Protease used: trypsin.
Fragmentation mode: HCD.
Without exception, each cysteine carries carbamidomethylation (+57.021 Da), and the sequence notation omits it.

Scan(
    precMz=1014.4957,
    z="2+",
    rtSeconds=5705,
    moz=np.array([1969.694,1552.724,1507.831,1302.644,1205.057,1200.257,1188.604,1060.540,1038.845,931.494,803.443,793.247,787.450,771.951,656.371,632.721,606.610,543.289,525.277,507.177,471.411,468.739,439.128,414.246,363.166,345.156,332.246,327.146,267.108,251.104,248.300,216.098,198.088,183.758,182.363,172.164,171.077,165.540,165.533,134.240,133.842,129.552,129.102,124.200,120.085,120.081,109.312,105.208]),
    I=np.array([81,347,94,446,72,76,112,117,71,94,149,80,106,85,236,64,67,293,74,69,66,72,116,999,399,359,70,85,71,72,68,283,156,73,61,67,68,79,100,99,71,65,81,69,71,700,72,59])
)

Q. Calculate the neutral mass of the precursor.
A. (m/z − 1.00728) × 2 = 2026.977 Da.

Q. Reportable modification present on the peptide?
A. No, none to report.

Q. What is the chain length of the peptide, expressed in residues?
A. Number of residues: 18.

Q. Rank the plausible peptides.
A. QSFLSYNGAEQFLEPARA
Confidence in the match: almost certain, 99%

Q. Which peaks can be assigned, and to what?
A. 120.081 (Imm-F), 198.088 (b2-H2O), 216.098 (b2), 251.104 (SY internal), 345.156 (b3-H2O), 363.166 (b3), 414.246 (y4), 525.277 (y5-H2O), 543.289 (y5), 656.371 (y6), 803.443 (y7), 931.494 (y8), 1060.540 (y9), 1188.604 (y11), 1302.644 (y12), 1552.724 (y14)